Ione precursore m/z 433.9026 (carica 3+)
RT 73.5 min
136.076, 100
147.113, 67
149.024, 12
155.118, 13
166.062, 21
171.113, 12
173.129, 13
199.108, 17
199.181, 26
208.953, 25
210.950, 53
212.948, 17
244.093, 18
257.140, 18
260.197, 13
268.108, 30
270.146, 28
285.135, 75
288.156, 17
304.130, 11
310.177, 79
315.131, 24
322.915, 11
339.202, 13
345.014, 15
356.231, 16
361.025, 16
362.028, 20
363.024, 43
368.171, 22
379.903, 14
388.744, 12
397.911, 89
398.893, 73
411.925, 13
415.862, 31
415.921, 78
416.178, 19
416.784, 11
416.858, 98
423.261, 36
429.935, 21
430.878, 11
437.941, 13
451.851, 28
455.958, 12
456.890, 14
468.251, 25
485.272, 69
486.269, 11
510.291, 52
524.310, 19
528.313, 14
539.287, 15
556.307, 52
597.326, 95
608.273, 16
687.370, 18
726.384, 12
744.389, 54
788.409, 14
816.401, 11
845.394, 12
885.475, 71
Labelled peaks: y1 +K (147.11), y2 +Y (310.18), y3 +L (423.26), y4 +S (510.29), y5 +S (597.33), y6 +F (744.39), b3 +KIN (356.23), b4 +E (485.27), b5 +A (556.31), y6-H2O (726.38), b3-NH3 (339.20), b4-NH3 (468.25), b5-NH3 (539.29), b5-NH3 2+ (270.15), a5 (528.31), int. SSL (288.16), int. NEA (315.13), immonium Y (136.08)
Potential peptides:
1) KINEAFSSLYK 99%
Modified residues: none; Elemental formula: C60H94N14O18; Precursor mass error: -0.8 ppm; Intensity explained: 39%; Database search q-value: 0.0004; Protein match: Amino acid ABC transporter, amino acid-binding protein (aatB, A0A0H2ZLG0); Residues: 243-253; Measured neutral mass: 1298.686 Da; Order not shown by the fragments: K1-N3

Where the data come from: Derived from Streptococcus pneumoniae D39. Experimental condition: strain: D39; material: cell lysate; medium: C+Y medium; time: exponential phase (OD600 0.2); extract: GFP-Trap pull-down. Protease used: trypsin. The instrument was Orbitrap Exploris 480.